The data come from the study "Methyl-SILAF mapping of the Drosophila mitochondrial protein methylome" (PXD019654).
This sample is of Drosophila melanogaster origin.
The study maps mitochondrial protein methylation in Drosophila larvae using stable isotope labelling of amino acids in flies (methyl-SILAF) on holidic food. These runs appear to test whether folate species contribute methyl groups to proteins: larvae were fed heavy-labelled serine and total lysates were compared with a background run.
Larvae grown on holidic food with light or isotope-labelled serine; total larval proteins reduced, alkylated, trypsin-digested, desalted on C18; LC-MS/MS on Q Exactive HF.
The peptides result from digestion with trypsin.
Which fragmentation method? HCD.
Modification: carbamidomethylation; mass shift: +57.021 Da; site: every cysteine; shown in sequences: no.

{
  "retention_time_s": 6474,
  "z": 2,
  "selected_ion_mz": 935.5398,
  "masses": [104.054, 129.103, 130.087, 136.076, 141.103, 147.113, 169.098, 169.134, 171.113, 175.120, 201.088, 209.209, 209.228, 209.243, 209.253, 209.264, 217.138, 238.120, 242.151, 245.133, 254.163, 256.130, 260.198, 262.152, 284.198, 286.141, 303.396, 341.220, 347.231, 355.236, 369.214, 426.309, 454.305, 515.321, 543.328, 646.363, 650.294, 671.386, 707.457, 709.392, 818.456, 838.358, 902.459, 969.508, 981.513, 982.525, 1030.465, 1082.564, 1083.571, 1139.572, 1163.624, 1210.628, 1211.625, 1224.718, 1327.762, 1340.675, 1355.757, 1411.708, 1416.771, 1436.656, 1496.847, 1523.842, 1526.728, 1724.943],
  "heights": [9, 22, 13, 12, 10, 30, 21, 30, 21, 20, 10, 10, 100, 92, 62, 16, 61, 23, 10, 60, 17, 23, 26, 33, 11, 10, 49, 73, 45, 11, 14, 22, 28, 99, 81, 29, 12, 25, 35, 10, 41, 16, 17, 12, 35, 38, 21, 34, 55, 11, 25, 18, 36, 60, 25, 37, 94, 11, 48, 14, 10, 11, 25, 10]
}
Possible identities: {"VALGIPRPPPPEMPASLK": 0.99}
Modifications: none
Formula: C86H144N22O22S
Cleavages seen: 11 of 17
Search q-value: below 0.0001
Order not fixed by the main ion series: V1-A2, P6-R7, P10-E12, P14-A15
Labelled peaks: immonium M at 104.054; y(1)-H2O at 129.103; y(1)-NH3 at 130.087; y(1) at 147.113; b(2) at 171.113; int(PAS-H2O) at 238.120; int(ALG) at 242.151; int(PAS) at 256.130; y(2) at 260.198; b(3) at 284.198; b(4) at 341.220; y(3) at 347.231; int(ALGI) at 355.236; int(PASL) at 369.214; a(5) at 426.309; b(5) at 454.305; y(5) at 515.321; y(6) at 646.363; b(7) at 707.457; y(9) at 969.508; y(11) at 1163.624; b(12) at 1224.718; a(13) at 1327.762; b(13) at 1355.757; y(13) at 1416.771; b(15) at 1523.842
Looks chimeric with: IMVDAEQTYFQPAISR, charge 2, m/z 934.97; its peaks: y(1) at 175.120; b(2) at 245.133; y(2) at 262.152; y(5) at 543.328; y(6) at 671.386; y(7) at 818.456; y(8) at 981.513; y(9) at 1082.564; y(10) at 1210.628